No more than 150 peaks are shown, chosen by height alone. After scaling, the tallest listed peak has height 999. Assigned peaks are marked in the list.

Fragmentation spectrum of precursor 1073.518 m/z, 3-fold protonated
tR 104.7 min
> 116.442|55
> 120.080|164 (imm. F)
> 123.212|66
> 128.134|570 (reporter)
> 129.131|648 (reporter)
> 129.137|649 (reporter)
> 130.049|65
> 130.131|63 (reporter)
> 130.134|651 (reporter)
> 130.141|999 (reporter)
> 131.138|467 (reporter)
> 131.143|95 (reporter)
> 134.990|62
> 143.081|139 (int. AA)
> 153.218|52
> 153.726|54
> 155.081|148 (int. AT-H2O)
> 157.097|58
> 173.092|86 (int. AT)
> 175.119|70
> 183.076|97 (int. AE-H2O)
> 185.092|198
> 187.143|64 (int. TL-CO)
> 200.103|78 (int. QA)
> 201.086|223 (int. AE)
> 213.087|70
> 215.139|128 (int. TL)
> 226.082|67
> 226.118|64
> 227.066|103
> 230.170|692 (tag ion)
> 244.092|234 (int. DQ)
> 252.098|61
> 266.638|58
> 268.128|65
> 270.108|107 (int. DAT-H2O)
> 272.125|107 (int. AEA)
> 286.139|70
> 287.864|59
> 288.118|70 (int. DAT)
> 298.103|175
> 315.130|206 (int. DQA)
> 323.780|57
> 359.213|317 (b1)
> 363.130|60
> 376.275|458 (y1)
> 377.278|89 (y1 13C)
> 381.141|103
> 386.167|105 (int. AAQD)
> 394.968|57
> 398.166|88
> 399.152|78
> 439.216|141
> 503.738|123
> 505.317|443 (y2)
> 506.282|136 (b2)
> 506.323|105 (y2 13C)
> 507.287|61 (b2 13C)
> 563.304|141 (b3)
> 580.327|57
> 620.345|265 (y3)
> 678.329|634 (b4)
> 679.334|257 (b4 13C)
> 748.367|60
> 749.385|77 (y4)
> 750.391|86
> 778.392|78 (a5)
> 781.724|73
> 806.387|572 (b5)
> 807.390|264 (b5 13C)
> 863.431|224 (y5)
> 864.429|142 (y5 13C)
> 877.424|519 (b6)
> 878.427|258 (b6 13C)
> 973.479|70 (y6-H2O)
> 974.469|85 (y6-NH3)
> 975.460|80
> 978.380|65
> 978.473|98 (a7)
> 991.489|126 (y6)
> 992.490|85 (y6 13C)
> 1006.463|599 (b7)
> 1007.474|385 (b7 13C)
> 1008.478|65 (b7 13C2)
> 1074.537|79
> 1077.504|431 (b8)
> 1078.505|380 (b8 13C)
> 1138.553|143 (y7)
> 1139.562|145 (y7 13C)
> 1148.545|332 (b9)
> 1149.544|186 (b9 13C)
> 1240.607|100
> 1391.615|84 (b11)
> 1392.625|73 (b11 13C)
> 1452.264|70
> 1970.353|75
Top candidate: [TMT6plex]-EFGDQAEAAQDATLTTTTFQNEDEK[TMT6plex] [0.99]
Formula: C131[13C]8H214N32[15N]2O53
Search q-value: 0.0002
Measured neutral mass: 3217.532 Da

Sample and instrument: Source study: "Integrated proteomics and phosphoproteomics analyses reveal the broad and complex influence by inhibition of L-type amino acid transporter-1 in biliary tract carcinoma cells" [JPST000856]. Sample source (organism): Homo sapiens. Experimental condition: strain: KKU-100; material: biliary tract cancer cells; extract: whole proteome. Digestion was done with trypsin. The peptides were measured on Q Exactive.